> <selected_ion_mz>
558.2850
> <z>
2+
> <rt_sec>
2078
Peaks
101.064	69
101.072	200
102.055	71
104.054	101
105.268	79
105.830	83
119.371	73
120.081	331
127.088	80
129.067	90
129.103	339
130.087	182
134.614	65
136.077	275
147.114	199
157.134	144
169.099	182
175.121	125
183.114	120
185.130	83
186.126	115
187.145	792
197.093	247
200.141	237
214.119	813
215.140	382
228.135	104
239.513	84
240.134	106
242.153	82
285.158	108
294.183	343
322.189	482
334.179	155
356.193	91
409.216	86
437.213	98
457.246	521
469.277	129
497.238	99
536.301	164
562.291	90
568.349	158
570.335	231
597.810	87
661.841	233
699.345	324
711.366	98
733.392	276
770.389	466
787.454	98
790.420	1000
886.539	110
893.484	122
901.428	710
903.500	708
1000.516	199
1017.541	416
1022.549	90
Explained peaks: a2 at 187.145 | y7 at 901.428 | y2 at 322.189 | y6 at 770.389 | b2 at 215.140 | imm. F at 120.081 | y5 at 699.345 | imm. Y at 136.077 | internal AYV at 334.179 | y1 at 175.121 | imm. M at 104.054 | y3 at 437.213
Match: TLMAYVDFR
Est. probability: 99%
PTMs: none
Calculated monoisotopic mass: 1114.5481 Da
Precursor error: +6.6 ppm
Explained intensity: 31%
Cleavages seen: 6 of 8
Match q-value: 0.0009
Precursor neutral mass: 1114.555 Da
Order not fixed by the main ion series: T1-L2, Y5-V6

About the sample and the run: Species: Desulfofundulus sp. TPOSR. Recorded for this sample: strain: TPOSR (DSM 110707); genome: GCF_011393055.1; material: cells; treatment: lactate (20 mM) as electron donor; time: mid-exponential phase. The protein sample was treated with trypsin for digestion. Setup: Orbitrap Exploris 480, HCD.